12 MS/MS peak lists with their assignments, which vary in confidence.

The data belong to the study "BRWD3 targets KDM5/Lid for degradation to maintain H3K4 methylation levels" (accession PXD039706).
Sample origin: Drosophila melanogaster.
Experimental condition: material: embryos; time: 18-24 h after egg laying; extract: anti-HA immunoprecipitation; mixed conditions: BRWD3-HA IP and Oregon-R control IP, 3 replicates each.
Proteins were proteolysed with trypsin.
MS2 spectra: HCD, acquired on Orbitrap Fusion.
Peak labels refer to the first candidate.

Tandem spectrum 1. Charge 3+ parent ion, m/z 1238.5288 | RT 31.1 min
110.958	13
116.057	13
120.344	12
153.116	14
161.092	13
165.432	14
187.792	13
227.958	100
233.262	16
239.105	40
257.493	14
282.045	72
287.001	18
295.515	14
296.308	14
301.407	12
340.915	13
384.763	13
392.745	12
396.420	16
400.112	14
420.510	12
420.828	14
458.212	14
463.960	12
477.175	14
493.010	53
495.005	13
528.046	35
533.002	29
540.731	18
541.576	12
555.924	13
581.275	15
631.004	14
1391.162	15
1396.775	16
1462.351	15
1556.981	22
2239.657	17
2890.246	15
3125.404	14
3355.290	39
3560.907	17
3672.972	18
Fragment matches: none
Top candidate: no confident match

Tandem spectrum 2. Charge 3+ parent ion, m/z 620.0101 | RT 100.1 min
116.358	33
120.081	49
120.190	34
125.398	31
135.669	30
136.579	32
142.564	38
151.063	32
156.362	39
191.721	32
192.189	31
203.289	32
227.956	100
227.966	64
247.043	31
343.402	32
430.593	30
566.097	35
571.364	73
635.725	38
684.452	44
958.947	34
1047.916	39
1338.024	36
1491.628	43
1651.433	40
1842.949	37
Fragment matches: 571.364 b3 +(tmt)-LLD, 684.452 b4 +L
Top candidate: (tmt)-LLDLIGQNSWWGAR
Conf.: 45%

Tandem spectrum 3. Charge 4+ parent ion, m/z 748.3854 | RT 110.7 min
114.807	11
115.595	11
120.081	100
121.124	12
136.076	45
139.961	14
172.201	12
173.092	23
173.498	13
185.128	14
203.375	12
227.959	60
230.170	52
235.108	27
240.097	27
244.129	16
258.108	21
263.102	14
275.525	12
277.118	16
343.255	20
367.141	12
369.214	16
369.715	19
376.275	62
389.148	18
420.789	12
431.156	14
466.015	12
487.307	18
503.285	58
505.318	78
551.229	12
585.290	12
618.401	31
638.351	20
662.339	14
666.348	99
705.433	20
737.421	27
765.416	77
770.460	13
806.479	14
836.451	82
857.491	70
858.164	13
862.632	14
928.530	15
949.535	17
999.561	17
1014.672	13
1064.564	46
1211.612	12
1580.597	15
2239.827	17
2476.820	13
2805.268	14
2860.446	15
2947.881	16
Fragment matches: none
Top candidate: no peptide assigned

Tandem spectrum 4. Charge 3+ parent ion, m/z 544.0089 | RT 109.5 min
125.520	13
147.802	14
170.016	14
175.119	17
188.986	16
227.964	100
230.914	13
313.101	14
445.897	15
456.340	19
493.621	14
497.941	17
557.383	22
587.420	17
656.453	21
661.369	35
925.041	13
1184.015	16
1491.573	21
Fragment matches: 175.119 y1 +R, 661.369 y5, 456.340 b2 +(tmt)-LL, 557.383 b3 +T, 656.453 b4 +V
Top candidate: (tmt)-LLTVLSLPLFER
Conf.: 90%

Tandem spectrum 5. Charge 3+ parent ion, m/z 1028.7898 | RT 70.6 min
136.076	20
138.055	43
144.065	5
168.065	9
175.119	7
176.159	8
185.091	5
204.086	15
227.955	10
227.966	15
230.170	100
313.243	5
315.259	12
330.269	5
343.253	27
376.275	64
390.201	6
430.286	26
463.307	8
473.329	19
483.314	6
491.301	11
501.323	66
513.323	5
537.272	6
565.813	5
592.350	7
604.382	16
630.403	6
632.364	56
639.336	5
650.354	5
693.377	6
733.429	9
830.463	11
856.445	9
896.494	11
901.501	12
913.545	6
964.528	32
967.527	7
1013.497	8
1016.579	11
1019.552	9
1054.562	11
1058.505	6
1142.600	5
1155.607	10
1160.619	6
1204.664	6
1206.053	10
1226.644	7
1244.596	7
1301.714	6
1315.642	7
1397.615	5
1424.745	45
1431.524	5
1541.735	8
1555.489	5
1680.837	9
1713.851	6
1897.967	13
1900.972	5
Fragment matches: none
Top candidate: not identified

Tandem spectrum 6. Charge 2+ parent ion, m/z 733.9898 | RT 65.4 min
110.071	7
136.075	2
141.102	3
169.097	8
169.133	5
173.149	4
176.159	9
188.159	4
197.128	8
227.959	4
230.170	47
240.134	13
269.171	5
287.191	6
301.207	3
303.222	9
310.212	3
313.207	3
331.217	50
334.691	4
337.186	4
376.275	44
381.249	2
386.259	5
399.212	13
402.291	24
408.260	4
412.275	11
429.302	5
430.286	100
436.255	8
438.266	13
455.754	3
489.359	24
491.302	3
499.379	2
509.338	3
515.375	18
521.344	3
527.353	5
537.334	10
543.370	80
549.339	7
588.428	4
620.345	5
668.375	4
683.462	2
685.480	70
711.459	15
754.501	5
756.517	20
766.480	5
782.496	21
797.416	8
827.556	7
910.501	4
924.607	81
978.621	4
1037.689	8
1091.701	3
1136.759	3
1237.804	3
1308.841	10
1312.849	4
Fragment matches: 376.275 y1 +K(tmt), 489.359 y2 +L, 588.428 y3 +V, 685.480 y4 +P, 756.517 y5 +A, 827.556 y6 +A, 924.607 y7 +P, 1037.689 y8 +I, 1136.759 y9 +V, 331.217 b1 +(tmt)-T, 430.286 b2 +V, 543.370 b3 +I, 711.459 b5 +PA, 782.496 b6 +A, 978.621 b8 +PV, 1091.701 b9 +L, 412.275 b2-H2O, 303.222 a1, 402.291 a2, 515.375 a3, 683.462 a5, 754.501 a6, 141.102 int PA-CO, 169.097 int PA, 169.133 int PV-CO, 197.128 int PV, 240.134 int PAA, 310.212 int VIP, 337.186 int PAAP, 381.249 int VIPA, 436.255 int PAAPV, 549.339 int PAAPVL, 230.170 cleaved tag
Top candidate: (tmt)-TVIPAAPVLK(tmt)
Conf.: 50%
Also possible: (tmt)-TVIPAAPVIK(tmt) (confidence 50%)
Mass alone cannot separate the I and L versions.

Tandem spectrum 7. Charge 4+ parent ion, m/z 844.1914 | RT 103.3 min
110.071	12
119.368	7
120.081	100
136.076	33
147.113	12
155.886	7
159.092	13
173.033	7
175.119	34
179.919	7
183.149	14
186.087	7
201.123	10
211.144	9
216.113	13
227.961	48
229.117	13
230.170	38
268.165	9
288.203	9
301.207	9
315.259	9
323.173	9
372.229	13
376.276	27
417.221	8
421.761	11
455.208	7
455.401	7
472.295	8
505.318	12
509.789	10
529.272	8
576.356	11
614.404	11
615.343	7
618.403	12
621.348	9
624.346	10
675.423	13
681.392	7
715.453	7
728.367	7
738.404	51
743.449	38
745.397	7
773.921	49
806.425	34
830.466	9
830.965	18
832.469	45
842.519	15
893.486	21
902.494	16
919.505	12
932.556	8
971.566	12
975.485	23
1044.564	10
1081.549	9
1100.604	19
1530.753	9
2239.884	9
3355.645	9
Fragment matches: 175.119 y1 +R, 417.221 y3 +QN, 745.397 y6 +NTL, 975.485 y8 +TE, 472.295 b2 +(tmt)-LE, 624.346 b7(2+), 738.404 b9(2+) +LD, 773.921 b10(2+) +A, 830.466 b11(2+) +L, 902.494 b13(2+) +SG, 728.367 y6-NH3, 615.343 b7-H2O(2+), 893.486 b13-H2O(2+), 1044.564 b16-NH3(2+), 315.259 a1, 120.081 immonium F, 230.170 cleaved tag, 830.965 b11(2+) isotope
Top candidate: (tmt)-LESDK(tmt)DTLDALSGLSTFFTENTLQNR
Conf.: 90%

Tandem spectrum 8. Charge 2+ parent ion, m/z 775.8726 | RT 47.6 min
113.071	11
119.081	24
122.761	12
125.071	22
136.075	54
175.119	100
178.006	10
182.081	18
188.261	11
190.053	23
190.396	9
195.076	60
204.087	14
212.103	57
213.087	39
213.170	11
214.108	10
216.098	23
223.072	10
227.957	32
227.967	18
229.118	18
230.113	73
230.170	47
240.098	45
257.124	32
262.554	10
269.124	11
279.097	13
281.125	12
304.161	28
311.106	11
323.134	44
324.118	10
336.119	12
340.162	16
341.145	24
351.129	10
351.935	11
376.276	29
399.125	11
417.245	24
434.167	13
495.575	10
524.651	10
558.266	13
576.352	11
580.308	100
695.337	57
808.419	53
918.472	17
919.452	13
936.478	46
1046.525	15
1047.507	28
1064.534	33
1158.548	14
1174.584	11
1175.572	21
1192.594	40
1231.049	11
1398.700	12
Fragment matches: 175.119 y1 +R, 304.161 y2 +E, 417.245 y3 +I, 580.308 y4 +Y, 695.337 y5 +D, 808.419 y6 +L, 936.478 y7 +Q, 1064.534 y8 +Q, 1192.594 y9 +Q, 918.472 y7-H2O, 919.452 y7-NH3, 1046.525 y8-H2O, 1047.507 y8-NH3, 1174.584 y9-H2O, 1175.572 y9-NH3, 213.087 b2-H2O, 341.145 b3-H2O, 212.103 int TQ-H2O, 229.118 int LD, 230.113 int TQ, 257.124 int QQ, 279.097 int DY, 136.075 immonium Y
Top candidate: (ac)-STQQQQLDYIER
Conf.: 99%

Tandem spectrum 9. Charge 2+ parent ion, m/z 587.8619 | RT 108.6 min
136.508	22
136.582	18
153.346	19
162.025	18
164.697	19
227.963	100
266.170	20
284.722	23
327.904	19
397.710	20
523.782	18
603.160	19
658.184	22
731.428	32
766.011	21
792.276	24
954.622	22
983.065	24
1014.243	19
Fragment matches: none
Top candidate: no confident match

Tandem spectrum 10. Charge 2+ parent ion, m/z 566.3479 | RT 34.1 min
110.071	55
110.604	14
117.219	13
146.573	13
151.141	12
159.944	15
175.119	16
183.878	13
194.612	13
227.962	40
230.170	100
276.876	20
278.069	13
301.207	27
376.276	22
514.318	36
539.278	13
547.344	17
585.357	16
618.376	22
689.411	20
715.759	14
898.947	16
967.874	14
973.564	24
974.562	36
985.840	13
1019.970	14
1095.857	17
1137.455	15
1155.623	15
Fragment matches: 376.276 y1 +K(tmt), 547.344 y3 +NG, 618.376 y4 +A, 689.411 y5 +A, 301.207 b1 +(tmt)-A, 514.318 b4 +AAA, 585.357 b5 +A, 230.170 cleaved tag
Top candidate: (tmt)-AAAAANGK(tmt)
Conf.: 80%

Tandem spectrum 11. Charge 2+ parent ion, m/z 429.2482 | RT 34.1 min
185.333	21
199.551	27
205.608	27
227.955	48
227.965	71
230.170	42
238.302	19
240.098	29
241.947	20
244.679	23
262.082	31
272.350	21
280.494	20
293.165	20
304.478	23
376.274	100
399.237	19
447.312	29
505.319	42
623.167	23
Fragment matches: none
Top candidate: none found

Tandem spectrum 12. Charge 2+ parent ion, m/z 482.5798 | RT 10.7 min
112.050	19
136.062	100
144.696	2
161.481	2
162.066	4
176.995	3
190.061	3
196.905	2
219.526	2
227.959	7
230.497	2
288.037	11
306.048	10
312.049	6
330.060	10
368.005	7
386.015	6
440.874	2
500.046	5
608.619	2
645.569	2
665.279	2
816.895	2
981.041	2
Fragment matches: none
Top candidate: unassigned